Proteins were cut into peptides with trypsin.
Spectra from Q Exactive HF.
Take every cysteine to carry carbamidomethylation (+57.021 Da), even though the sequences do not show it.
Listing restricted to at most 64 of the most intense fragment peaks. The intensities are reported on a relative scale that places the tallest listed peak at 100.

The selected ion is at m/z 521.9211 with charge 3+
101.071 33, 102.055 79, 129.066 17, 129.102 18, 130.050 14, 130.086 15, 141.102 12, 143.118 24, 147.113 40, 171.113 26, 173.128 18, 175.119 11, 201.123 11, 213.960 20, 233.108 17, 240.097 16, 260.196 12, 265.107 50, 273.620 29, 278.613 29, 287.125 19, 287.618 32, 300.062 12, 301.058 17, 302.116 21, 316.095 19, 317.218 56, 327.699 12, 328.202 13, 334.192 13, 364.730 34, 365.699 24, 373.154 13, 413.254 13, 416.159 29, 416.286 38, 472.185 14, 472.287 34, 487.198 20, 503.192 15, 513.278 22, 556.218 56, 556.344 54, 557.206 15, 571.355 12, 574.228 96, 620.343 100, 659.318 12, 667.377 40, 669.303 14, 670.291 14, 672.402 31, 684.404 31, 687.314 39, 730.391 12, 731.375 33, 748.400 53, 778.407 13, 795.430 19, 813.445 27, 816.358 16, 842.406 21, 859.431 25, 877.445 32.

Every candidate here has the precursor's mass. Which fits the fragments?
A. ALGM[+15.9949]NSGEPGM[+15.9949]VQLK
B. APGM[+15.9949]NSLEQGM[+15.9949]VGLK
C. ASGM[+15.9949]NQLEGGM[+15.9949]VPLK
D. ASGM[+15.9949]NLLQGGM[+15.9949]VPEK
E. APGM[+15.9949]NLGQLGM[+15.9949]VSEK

Option B: APGM[+15.9949]NSLEQGM[+15.9949]VGLK. b and y ions matched in the spectrum: 2 for A, 12 for B, 2 for C, 1 for D and 3 for E.

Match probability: 95%
Fragment annotation:
imm Q	101.071
imm E	102.055
y1-H2O	129.102
y1-NH3	130.086
a2	141.102
int. GL-CO	143.118
y1	147.113
int. GL	171.113
int. SL-CO	173.128
int. SL	201.123
y2	260.196
int. PGM[+15.9949]	302.116
y3	317.218
b4	373.154
int. PGM[+15.9949]N	416.159
y4	416.286
b5	487.198
int. PGM[+15.9949]NS	503.192
b6-H2O	556.218
y6-CH4SO	556.344
b6-NH3	557.206
b6	574.228
y6	620.343
a7	659.318
b7-H2O	669.303
b7-NH3	670.291
y7-CH4SO	684.404
b7	687.314
y7-NH3	731.375
y7	748.400
y8-CH4SO	813.445
b8	816.358
y8-H2O	859.431
y8	877.445